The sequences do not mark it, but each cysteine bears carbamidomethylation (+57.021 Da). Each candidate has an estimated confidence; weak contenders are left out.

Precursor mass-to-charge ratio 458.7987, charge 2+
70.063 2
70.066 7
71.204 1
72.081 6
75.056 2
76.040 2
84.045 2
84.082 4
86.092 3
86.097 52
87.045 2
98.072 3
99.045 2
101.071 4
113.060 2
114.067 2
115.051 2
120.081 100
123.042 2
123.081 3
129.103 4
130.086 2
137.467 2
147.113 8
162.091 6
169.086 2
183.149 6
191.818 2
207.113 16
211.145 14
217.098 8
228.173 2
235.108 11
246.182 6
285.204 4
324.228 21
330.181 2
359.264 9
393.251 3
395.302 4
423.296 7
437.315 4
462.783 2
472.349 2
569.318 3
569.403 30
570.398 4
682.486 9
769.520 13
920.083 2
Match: FSLPLLVK
How sure: 99%
Mods: none
Molecular formula: C46H77N9O10
Calculated monoisotopic mass: 915.5793 Da
Intensity explained: 85%
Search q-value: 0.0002
Source protein: DegT/DnrJ/EryC1/StrS aminotransferase family protein (ANACAC_00204, B0M9A2)
Location: 268-275
Species: Anaerostipes caccae
Observed mass: 915.583 Da
Peak identities: immonium P 70.066 | immonium V 72.081 | immonium K-NH3 84.082 | immonium L/I 86.097 | immonium F 120.081 | y1-H2O 129.103 | y1-NH3 130.086 | y1 147.113 | LP-CO internal 183.149 | a2 207.113 | LP internal 211.145 | b2-H2O 217.098 | y2-H2O 228.173 | b2 235.108 | y2 246.182 | y5++ 285.204 | LPL internal 324.228 | b3-H2O 330.181 | y3 359.264 | PLLV internal 423.296 | LPLL internal 437.315 | y4 472.349 | y5 569.403 | y6 682.486 | y7 769.520

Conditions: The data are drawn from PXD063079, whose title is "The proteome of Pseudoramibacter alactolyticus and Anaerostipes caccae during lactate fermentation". Organisms in this study: Anaerostipes caccae and Pseudoramibacter alactolyticus. The digestion used trypsin. MS/MS on Q Exactive, fragmentation by HCD.